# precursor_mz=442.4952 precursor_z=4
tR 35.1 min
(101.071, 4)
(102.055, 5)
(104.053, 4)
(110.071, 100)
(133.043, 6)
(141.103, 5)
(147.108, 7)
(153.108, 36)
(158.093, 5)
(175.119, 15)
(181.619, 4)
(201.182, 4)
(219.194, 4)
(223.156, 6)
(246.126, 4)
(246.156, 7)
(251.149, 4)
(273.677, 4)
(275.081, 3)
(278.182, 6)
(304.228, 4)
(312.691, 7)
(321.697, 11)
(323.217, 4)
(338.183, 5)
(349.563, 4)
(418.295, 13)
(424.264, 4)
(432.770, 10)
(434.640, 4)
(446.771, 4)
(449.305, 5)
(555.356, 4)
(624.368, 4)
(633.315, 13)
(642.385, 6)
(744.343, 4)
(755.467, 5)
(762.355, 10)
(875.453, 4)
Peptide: [+304.2054]-LHSLHLEGGC[+57.0215]LAR, 99%
Mods: an iTRAQ 8-plex tag on the N-terminus and carbamidomethylation on C10
Formula: C69[13C]7H127N24[15N]O21S
Bonds covered: 9 of 12
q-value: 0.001
Interpreted peaks: 175.119 is y1, 246.156 is y2, 633.315 is y6, 762.355 is y7, 875.453 is y8, 418.295 is b1, 555.356 is b2, 278.182 is b2^2, 642.385 is b3, 321.697 is b3^2, 755.467 is b4, 446.771 is b5^2, 158.093 is y1-NH3, 744.343 is y7-H2O, 624.368 is b3-H2O, 312.691 is b3-H2O^2, 223.156 is LH-CO internal, 251.149 is LH internal, 275.081 is GGC[+57.0215] internal, 338.183 is HSL internal, 102.055 is E immonium, 110.071 is H immonium, 133.043 is C(cam) immonium

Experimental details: organism=Capra hircus. Sample conditions: strain: Anhui white goat; material: ovary; itraq mix: prepubertal and pubertal ovaries. Enzyme: trypsin. Acquisition instrument: Q Exactive HF.